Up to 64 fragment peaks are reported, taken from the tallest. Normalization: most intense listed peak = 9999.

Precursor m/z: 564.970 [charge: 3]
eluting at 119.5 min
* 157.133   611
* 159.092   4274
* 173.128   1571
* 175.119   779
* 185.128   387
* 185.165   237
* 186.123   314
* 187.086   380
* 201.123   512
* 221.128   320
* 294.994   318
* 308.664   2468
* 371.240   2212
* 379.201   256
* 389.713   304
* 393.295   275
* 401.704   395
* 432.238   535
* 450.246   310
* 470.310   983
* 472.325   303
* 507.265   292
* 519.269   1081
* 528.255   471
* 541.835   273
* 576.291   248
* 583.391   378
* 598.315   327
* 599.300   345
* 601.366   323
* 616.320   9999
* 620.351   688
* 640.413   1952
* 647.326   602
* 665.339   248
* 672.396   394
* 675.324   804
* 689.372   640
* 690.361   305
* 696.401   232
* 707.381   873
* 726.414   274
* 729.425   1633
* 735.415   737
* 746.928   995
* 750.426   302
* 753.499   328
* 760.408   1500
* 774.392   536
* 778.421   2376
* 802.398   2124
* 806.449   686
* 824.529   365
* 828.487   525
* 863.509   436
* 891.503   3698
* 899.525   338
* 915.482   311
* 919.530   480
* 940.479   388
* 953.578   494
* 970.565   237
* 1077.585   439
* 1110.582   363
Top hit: IAHGAGLSALWPSWAR, 99%
Matched intensity: 64%
Backbone bonds with an ion: 11 of 15
Observed mass: 1691.888 Da
Explained peaks:
y1 175.119
y3 432.238
y4 519.269
y5 616.320
y5 2+ 308.664
y6 802.398
y6 2+ 401.704
y7 915.482
b2 185.128
b5 450.246
b6 507.265
b7 620.351
b8 707.381
b9 778.421
b9 2+ 389.713
b10 891.503
b11 1077.585
y5-H2O 598.315
b8-H2O 689.372
b9-H2O 760.408
a2 157.133
a9 750.426
a10 863.509
internal-LS-CO 173.128
internal-LS 201.123
imm. W 159.092

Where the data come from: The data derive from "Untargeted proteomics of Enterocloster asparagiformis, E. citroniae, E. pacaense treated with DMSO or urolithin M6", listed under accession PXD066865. Anaerobic cultures treated 4 h with 50 µM urolithin M6 or DMSO; cells pelleted, PBS-washed, sonicated in Tris/NaCl lysis buffer with protease inhibitors; soluble proteins analysed by untargeted LC-MS/MS on an Orbitrap Fusion. The sample: material: cell lysate; treatment: vehicle (DMSO); time: 4 h. Protein cleavage by trypsin. MS used: Orbitrap Fusion.